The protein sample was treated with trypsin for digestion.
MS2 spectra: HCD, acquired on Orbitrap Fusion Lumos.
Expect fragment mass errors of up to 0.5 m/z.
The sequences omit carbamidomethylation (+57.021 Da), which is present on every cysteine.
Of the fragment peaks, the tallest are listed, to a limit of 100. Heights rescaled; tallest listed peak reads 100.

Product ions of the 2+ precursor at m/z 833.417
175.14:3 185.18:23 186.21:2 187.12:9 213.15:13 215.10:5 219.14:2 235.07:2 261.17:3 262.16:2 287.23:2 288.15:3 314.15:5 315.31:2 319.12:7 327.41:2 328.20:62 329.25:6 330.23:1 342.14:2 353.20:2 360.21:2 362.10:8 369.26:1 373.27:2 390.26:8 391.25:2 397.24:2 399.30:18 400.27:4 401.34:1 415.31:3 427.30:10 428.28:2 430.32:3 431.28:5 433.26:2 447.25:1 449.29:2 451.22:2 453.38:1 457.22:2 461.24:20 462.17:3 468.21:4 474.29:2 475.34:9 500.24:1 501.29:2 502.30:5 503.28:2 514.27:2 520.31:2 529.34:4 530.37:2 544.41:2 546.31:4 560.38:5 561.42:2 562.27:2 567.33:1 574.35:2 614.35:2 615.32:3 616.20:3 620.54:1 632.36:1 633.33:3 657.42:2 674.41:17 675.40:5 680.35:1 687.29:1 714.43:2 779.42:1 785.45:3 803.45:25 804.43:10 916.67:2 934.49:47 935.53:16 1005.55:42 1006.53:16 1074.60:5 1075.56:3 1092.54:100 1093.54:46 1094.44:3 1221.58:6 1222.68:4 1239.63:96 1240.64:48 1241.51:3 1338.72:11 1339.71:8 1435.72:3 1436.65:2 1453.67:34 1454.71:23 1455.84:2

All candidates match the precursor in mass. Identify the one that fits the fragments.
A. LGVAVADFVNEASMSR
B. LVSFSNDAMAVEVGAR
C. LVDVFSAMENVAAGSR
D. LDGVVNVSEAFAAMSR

It is C, LVDVFSAMENVAAGSR.

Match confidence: 99%
Fragment matches:
175.14 y1
185.18 a2
213.15 b2
262.16 y2
319.12 y3
328.20 b3
390.26 y4
391.25 y4 13C
399.30 a4
427.30 b4
428.28 b4 13C
461.24 y5
462.17 y5 13C
546.31 a5
560.38 y6
561.42 y6 13C
633.33 a6
674.41 y7
675.40 y7 13C
785.45 y8-H2O
803.45 y8
804.43 y8 13C
934.49 y9
935.53 y9 13C
1005.55 y10
1006.53 y10 13C
1074.60 y11-H2O
1092.54 y11
1093.54 y11 13C
1221.58 y12-H2O
1239.63 y12
1240.64 y12 13C
1338.72 y13
1339.71 y13 13C
1435.72 y14-H2O
1453.67 y14
1454.71 y14 13C